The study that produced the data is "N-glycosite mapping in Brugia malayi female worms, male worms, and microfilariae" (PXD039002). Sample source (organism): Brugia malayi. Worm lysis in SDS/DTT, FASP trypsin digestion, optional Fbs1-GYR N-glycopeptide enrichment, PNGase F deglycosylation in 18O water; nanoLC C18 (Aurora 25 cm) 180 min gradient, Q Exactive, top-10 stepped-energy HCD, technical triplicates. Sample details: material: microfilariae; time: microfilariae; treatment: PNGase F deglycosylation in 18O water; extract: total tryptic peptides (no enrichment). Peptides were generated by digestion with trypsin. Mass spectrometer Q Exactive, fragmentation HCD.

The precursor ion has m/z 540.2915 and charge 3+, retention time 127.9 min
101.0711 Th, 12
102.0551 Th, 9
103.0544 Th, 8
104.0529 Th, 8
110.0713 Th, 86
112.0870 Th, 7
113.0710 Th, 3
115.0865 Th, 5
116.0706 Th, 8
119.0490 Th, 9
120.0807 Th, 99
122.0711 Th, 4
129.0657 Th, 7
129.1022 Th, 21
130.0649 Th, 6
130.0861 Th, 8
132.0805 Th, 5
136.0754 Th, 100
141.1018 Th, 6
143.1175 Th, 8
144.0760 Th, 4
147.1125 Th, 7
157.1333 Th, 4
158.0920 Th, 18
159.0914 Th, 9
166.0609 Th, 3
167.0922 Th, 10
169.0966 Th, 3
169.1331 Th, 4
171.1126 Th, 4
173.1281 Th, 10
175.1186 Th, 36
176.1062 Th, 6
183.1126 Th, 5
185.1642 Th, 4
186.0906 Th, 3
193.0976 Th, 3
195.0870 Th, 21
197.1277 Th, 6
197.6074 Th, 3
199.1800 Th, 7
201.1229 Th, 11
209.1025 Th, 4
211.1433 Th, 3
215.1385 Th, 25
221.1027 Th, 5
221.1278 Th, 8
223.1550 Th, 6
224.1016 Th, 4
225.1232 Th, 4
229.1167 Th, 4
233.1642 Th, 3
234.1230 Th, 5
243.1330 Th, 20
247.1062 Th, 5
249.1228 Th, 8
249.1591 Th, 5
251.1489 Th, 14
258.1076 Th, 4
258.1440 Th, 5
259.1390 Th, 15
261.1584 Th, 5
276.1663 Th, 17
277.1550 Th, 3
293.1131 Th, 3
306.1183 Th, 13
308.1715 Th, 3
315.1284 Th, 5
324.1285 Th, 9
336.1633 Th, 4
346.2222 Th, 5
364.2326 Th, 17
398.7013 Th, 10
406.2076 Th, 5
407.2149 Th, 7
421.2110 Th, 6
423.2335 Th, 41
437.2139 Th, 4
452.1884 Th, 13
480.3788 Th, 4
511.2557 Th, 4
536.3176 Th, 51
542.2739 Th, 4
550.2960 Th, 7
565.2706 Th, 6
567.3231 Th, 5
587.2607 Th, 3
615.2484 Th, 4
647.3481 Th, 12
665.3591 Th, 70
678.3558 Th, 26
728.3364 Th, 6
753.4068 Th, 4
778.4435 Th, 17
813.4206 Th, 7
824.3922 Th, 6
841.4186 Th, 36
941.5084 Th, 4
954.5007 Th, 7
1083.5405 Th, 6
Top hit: ILHGEQYLELFTR
Est. probability: 0.95
Modifications: none | Molecular formula: C75H115N19O21 | Theoretical neutral mass: 1617.8515 Da | Intensity explained: 76% | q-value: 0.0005 | Source protein: BMA-MAOC-1 (bma-maoc-1, A0A0J9XM38) | Precursor neutral mass: 1617.853 Da
Interpreted peaks:
101.0711 → imm Q
102.0551 → imm E
110.0713 → imm H
112.0870 → imm R-NH3
120.0807 → imm F
136.0754 → imm Y
158.0920 → y1-NH3
167.0922 → HG-CO internal
175.1186 → y1
195.0870 → HG internal
199.1800 → a2
215.1385 → LE-CO internal
221.1278 → FT-CO internal
223.1550 → LH-CO internal
225.1232 → LE-H2O internal
233.1642 → LF-CO internal
243.1330 → LE internal
249.1228 → FT internal
249.1591 → YL-CO internal
251.1489 → LH internal
258.1076 → EQ internal
259.1390 → y2-NH3
261.1584 → LF internal
276.1663 → y2
277.1550 → YL internal
306.1183 → HGE-H2O internal
308.1715 → LHG internal
315.1284 → GEQ internal
324.1285 → HGE internal
346.2222 → b3-H2O
364.2326 → b3
406.2076 → y3-NH3
421.2110 → b7²⁺
423.2335 → y3
437.2139 → LHGE internal
452.1884 → HGEQ internal
536.3176 → y4
542.2739 → b9²⁺
550.2960 → b5
647.3481 → y5-H2O
665.3591 → y5
678.3558 → b6
778.4435 → y6
813.4206 → a7
824.3922 → b7-NH3
841.4186 → b7
941.5084 → y7
954.5007 → b8
1083.5405 → b9